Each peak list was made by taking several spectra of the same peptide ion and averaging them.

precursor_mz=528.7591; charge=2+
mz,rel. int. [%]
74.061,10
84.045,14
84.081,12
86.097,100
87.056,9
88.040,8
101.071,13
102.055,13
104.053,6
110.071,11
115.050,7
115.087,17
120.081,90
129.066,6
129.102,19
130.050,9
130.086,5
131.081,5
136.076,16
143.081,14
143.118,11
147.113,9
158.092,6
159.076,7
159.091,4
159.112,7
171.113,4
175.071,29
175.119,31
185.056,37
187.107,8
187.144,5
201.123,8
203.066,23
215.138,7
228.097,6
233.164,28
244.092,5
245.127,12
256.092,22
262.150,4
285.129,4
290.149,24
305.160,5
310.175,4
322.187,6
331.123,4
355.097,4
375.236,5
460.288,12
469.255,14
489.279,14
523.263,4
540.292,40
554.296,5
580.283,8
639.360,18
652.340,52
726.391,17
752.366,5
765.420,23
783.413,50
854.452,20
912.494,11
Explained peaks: y1 +R (175.119) | y2 +F (322.187) | y3 +F (469.255) | y4 +A (540.292) | y5 +V (639.360) | y6 +S (726.391) | y7 +G (783.413) | y8 +A (854.452) | b2 +DS (203.066) | b4 +AG (331.123) | y1-17 (158.092) | y2-17 (305.160) | y4-17 (523.263) | b2-18 (185.056) | b3-18 (256.092) | a1 (88.040) | a2 (175.071) | int AG-28 (101.071) | int AG (129.066) | int SA-28 (131.081) | int VA-28 (143.118) | int SA (159.076) | int SV-28 (159.112) | int VA (171.113) | int SV (187.107) | immonium F (120.081)
Putative IDs:
- DSAGSVAFFR [firm, 99%]
Modified residues: none
Formula: C47H69N13O15
Calculated monoisotopic mass: 1055.5036 Da
Share of listed intensity explained: 48%
Bonds covered: 8 of 9
Taxon: Escherichia coli
Stretches of unproven order: D1-S2

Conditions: Taxon: Escherichia coli. The peptide ions were fragmented by HCD.